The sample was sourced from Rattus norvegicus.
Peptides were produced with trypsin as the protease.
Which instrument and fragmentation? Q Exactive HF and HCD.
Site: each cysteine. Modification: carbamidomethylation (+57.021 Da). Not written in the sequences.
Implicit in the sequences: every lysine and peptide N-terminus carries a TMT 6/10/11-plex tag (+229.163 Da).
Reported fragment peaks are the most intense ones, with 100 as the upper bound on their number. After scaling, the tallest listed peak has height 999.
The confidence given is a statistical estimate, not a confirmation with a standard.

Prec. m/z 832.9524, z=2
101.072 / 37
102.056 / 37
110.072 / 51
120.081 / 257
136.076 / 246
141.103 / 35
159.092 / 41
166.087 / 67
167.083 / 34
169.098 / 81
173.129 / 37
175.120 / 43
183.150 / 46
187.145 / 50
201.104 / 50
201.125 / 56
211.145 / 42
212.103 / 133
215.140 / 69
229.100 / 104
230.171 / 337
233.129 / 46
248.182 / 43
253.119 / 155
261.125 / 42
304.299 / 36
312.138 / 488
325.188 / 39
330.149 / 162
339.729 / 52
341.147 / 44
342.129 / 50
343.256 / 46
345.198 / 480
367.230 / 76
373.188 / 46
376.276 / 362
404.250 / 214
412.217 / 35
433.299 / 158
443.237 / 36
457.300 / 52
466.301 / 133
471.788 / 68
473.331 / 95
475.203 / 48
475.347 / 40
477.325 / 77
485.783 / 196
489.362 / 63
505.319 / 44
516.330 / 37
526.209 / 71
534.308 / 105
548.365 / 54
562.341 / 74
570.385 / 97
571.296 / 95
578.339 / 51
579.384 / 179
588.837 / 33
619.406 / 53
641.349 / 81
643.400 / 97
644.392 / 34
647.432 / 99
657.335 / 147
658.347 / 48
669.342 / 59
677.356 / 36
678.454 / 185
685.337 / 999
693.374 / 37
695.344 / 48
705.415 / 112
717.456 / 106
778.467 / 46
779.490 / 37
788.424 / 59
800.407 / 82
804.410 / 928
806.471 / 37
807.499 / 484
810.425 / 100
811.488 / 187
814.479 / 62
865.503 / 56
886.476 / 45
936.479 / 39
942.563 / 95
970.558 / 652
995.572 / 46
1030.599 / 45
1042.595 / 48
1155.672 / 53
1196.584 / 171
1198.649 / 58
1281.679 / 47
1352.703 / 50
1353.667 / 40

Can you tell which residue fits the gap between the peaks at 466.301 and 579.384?
The distance between the peaks is 113.083, which fits the residue mass of leucine or isoleucine (L/I), 113.084.

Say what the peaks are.
102.06 is imm. E | 110.07 is imm. H | 120.08 is imm. F | 136.08 is imm. Y | 166.09 is y1 | 230.17 is whole tag | 253.12 is y2 | 312.14 is int PMT-H2O | 330.15 is int PMT | 367.23 is b1 | 443.24 is int PMTL | 466.30 is b2 | 485.78 is b6(2+) | 534.31 is b7(2+) | 579.38 is b3 | 641.35 is b9-H2O(2+) | 678.45 is b4 | 695.34 is y6 | 807.50 is b5 | 942.56 is a6 | 970.56 is b6 | 1198.65 is b8 | 1281.68 is b9-H2O

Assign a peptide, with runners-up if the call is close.
HVLVEYPMTLSF - almost certain